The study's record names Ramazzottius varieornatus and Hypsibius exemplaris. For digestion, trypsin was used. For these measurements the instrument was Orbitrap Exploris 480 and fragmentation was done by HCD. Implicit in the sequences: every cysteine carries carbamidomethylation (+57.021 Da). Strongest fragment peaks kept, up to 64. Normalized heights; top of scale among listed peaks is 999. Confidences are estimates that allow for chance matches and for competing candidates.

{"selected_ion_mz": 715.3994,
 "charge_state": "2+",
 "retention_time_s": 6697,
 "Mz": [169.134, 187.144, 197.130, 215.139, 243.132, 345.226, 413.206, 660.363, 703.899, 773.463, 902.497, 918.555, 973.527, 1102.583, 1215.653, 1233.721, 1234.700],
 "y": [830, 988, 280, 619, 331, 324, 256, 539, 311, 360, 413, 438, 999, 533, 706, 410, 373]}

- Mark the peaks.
  345.226 -> y3, 660.363 -> y6, 773.463 -> y7, 902.497 -> y8, 973.527 -> y9, 1102.583 -> y10, 1215.653 -> y11, 215.139 -> b2, 197.130 -> b2-H2O, 187.144 -> a2, 243.132 -> LE internal

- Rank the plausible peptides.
  TLLEAELESVGIR
Probability: 0.99
Also possible: none

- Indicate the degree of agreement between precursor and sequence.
  The m/z calculates to 715.3985, so the error is +1.3 ppm.

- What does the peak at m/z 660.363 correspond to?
  The ion at m/z 660.363 is y6, corresponding to the last 6 residues (ESVGIR), charge 1+.